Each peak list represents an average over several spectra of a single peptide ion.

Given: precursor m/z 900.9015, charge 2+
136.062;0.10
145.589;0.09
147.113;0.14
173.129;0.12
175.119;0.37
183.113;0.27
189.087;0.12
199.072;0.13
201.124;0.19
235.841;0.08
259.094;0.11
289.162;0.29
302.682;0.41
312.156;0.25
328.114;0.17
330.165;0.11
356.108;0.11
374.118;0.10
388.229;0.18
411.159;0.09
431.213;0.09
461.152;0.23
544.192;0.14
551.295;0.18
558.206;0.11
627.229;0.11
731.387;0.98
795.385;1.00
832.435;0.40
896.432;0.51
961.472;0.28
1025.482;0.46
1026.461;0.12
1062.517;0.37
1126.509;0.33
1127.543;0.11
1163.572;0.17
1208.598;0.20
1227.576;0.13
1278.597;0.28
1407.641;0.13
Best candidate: ISEEDTTETPM[Oxidation]YVNR (0.99)
Protein: Uncharacterized protein YfdP (yfdP, P76512)
Residues whose order the peaks leave open: I1-S2, E4-D5, P10-M11
Assignments:
136.062;0.10 = ?
145.589;0.09 = ?
147.113;0.14 = ?
173.129;0.12 = a2
175.119;0.37 = y1
183.113;0.27 = b2-H2O
189.087;0.12 = ?
199.072;0.13 = ?
201.124;0.19 = b2
235.841;0.08 = ?
259.094;0.11 = internal EE
289.162;0.29 = y2
302.682;0.41 = ?
312.156;0.25 = b3-H2O
328.114;0.17 = ?
330.165;0.11 = b3
356.108;0.11 = internal EED-H2O
374.118;0.10 = internal EED
388.229;0.18 = y3
411.159;0.09 = ?
431.213;0.09 = ?
461.152;0.23 = internal SEED
544.192;0.14 = ?
551.295;0.18 = y4
558.206;0.11 = ?
627.229;0.11 = ?
731.387;0.98 = y6-CH4SO
795.385;1.00 = y6
832.435;0.40 = y7-CH4SO
896.432;0.51 = y7
961.472;0.28 = y8-CH4SO
1025.482;0.46 = y8
1026.461;0.12 = ?
1062.517;0.37 = y9-CH4SO
1126.509;0.33 = ?
1127.543;0.11 = ?
1163.572;0.17 = y10-CH4SO
1208.598;0.20 = ?
1227.576;0.13 = y10
1278.597;0.28 = y11-CH4SO
1407.641;0.13 = y12-CH4SO

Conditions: Sample species: Escherichia coli. How were the ions fragmented? By HCD.